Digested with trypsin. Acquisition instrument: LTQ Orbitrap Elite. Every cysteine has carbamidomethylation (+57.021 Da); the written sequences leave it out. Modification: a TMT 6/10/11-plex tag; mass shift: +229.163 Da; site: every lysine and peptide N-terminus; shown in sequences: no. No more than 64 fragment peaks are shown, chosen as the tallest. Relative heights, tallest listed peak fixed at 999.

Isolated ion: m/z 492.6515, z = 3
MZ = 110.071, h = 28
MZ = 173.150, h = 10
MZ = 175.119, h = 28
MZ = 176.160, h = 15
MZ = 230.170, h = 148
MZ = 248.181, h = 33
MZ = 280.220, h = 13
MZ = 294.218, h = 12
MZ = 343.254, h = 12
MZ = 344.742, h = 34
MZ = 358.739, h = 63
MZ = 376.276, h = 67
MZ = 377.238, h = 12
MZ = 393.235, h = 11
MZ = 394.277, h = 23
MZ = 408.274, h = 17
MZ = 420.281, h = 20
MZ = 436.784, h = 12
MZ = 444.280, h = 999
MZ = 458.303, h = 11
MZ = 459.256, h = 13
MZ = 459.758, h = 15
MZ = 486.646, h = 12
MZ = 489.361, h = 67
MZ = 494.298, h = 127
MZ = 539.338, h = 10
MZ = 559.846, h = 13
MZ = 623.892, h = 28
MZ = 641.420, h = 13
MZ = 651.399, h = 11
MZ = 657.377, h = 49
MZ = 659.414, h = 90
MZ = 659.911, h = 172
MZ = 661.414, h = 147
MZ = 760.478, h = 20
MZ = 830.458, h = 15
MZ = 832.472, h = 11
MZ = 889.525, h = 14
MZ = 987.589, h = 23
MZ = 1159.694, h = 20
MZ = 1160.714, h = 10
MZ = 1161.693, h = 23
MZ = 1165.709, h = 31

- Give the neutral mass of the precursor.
  With 1.00728 as the proton mass, (m/z − 1.00728) × 3 = 1474.933 Da.

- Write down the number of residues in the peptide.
  Residues: 7.

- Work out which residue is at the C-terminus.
  Residue: lysine (K).

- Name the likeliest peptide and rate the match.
  KEVGDIK
Probability: 99%

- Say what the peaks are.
  230.170 is tag ion, 294.218 is b1^2+, 358.739 is b2^2+, 376.276 is y1, 408.274 is b3^2+, 436.784 is b4^2+, 486.646 is parent-18^3+, 489.361 is y2, 494.298 is b5^2+, 661.414 is y4, 760.478 is y5, 889.525 is y6, 987.589 is b5

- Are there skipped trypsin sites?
  Yes; the enzyme missed 1, after K1.